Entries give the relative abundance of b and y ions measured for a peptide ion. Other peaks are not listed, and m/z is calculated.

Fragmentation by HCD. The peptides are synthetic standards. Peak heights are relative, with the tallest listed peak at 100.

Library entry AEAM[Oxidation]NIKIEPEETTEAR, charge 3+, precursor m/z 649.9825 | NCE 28
175.119 1 [y1]
201.087 39 [b2]
238.627 1 [y4²⁺]
246.156 18 [y2]
272.124 12 [b3]
289.151 3 [y5²⁺]
353.672 1 [y6²⁺]
375.199 5 [y3]
387.694 1 [b7²⁺]
419.159 7 [b4]
444.236 3 [b8²⁺]
466.720 100 [y8²⁺]
476.246 19 [y4]
508.758 9 [b9²⁺]
531.241 1 [y9²⁺]
533.202 5 [b5]
577.294 39 [y5]
621.805 1 [b11²⁺]
646.286 19 [b6]
651.830 19 [y11²⁺]
686.327 2 [b12²⁺]
706.337 39 [y6]
708.372 7 [y12²⁺]
765.394 23 [y13²⁺]
774.381 8 [b7]
835.379 21 [y7]
838.912 24 [y14²⁺]
874.430 67 [y15²⁺]
887.466 14 [b8]
932.432 98 [y8]
938.951 3 [y16²⁺]
1016.508 31 [b9]
1061.475 13 [y9]
1174.559 8 [y10]
1302.654 3 [y11]

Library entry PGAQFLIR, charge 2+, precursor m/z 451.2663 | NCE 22
155.081 40 [b2]
175.119 30 [y1]
226.119 32 [b3]
288.203 21 [y2]
354.177 29 [b4]
374.229 3 [y6²⁺]
401.287 25 [y3]
501.246 10 [b5]
548.355 50 [y4]
614.330 11 [b6]
676.414 32 [y5]
727.414 12 [b7]
747.451 43 [y6]
804.473 100 [y7]

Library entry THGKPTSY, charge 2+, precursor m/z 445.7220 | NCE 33
182.081 44 [y1]
239.114 84 [b2]
269.113 37 [y2]
296.135 8 [b3]
355.185 9 [b7²⁺]
395.198 100 [y7²⁺]
467.214 69 [y4]
622.331 10 [b6]
652.330 77 [y6]

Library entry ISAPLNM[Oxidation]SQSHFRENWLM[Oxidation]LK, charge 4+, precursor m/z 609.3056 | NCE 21
147.113 1 [y1]
201.123 17 [b2]
272.160 4 [b3]
369.213 1 [b4]
564.616 1 [y13³⁺]
651.642 2 [y15³⁺]
689.336 4 [y16³⁺]
695.358 1 [y10²⁺]
721.687 100 [y17³⁺]
745.366 46 [y18³⁺]
774.377 42 [y19³⁺]
807.888 2 [b14²⁺]
846.420 1 [y13²⁺]
976.959 1 [y15²⁺]
1082.027 1 [y17²⁺]

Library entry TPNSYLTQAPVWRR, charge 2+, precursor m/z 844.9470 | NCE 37
175.119 100 [y1]
199.108 30 [b2]
400.183 19 [b4]
713.421 30 [y5]
745.897 14 [y12²⁺]
794.423 42 [y13²⁺]
1013.564 21 [y8]
1126.648 23 [y9]

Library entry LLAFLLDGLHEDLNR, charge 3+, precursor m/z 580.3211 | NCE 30
175.119 8 [y1]
227.175 56 [b2]
298.213 16 [b3]
392.191 5 [y6²⁺]
402.246 3 [y3]
445.281 3 [b4]
477.244 11 [y8²⁺]
517.273 5 [y4]
534.757 11 [y9²⁺]
591.299 31 [y10²⁺]
646.315 6 [y5]
647.841 38 [y11²⁺]
721.375 42 [y12²⁺]
756.894 100 [y13²⁺]
783.374 13 [y6]
813.436 22 [y14²⁺]
953.480 9 [y8]
1068.507 12 [y9]

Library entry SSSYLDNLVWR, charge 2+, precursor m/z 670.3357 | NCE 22
175.071 15 [b2]
175.119 21 [y1]
262.103 11 [b3]
361.198 57 [y2]
425.167 16 [b4]
458.256 5 [y7²⁺]
460.267 38 [y3]
538.251 17 [b5]
539.788 12 [y8²⁺]
573.351 14 [y4]
583.304 31 [y9²⁺]
626.820 4 [y10²⁺]
653.278 8 [b6]
687.394 26 [y5]
767.321 3 [b7]
802.421 100 [y6]
880.405 11 [b8]
915.505 82 [y7]
979.473 10 [b9]
1078.568 25 [y8]
1165.600 22 [y9]

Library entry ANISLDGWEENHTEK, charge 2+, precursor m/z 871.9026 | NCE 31
147.113 10 [y1]
186.087 100 [b2]
276.155 4 [y2]
299.171 22 [b3]
377.203 11 [y3]
386.203 17 [b4]
514.262 15 [y4]
536.738 2 [y8²⁺]
565.249 6 [y9²⁺]
622.763 5 [y10²⁺]
628.305 18 [y5]
679.305 3 [y11²⁺]
722.821 11 [y12²⁺]
757.348 16 [y6]
779.363 6 [y13²⁺]
836.384 3 [y14²⁺]
886.390 27 [y7]
1072.469 12 [y8]
1129.491 46 [y9]
1244.518 57 [y10]
1357.602 21 [y11]
1444.634 46 [y12]
1557.718 4 [y13]

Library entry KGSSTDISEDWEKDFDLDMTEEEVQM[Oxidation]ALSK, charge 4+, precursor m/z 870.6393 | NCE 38
147.113 60 [y1]
234.145 100 [y2]
273.156 10 [b3]
347.229 28 [y3]
418.266 39 [y4]
461.235 10 [b5]
565.301 47 [y5]
576.262 56 [b6]
689.346 52 [b7]
693.360 65 [y6]
776.378 19 [b8]
789.850 39 [b14²⁺]
792.428 38 [y7]
905.421 25 [b9]
920.897 58 [b16²⁺]
977.439 13 [b17²⁺]
1020.448 48 [b10]
1034.953 52 [b18²⁺]
1050.514 20 [y9]
1179.556 16 [y10]
1206.527 25 [b11]
1335.570 31 [b12]

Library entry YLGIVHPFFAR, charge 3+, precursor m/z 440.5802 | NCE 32
175.119 6 [y1]
246.156 1 [y2]
277.155 5 [b2]
319.176 7 [y5²⁺]
334.176 2 [b3]
387.706 20 [y6²⁺]
393.224 4 [y3]
437.240 4 [y7²⁺]
493.782 1 [y8²⁺]
522.293 22 [y9²⁺]
540.293 8 [y4]
578.835 7 [y10²⁺]
637.346 100 [y5]
774.405 23 [y6]
873.473 8 [y7]
986.557 1 [y8]
1043.578 1 [y9]

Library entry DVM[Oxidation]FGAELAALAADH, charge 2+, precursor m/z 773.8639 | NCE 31
156.077 47 [y1]
215.103 35 [b2]
271.104 26 [y2]
342.141 30 [y3]
362.138 100 [b3]
413.178 48 [y4]
491.254 2 [y10²⁺]
509.206 5 [b4]
526.262 31 [y5]
566.228 10 [b5]
597.299 36 [y6]
637.265 9 [b6]
666.816 8 [y13²⁺]
668.336 44 [y7]
766.308 7 [b7]
781.420 32 [y8]
879.392 3 [b8]
910.463 33 [y9]
950.429 4 [b9]
981.500 22 [y10]
1038.521 62 [y11]
1185.590 46 [y12]
1332.625 3 [y13]

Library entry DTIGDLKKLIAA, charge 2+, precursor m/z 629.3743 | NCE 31
161.092 51 [y2]
217.082 100 [b2]
274.176 13 [y3]
330.166 13 [b3]
378.771 8 [y7²⁺]
387.187 13 [b4]
436.284 6 [y8²⁺]
464.795 46 [y9²⁺]
492.790 18 [b9²⁺]
502.214 19 [b5]
515.355 24 [y5]
521.337 85 [y10²⁺]
549.332 38 [b10²⁺]
571.861 32 [y11²⁺]
584.850 14 [b11²⁺]
615.298 11 [b6]
643.450 25 [y6]
743.393 3 [b7]
756.534 25 [y7]
871.488 23 [b8]
928.583 77 [y9]
984.572 49 [b9]
1041.667 15 [y10]
1097.656 24 [b10]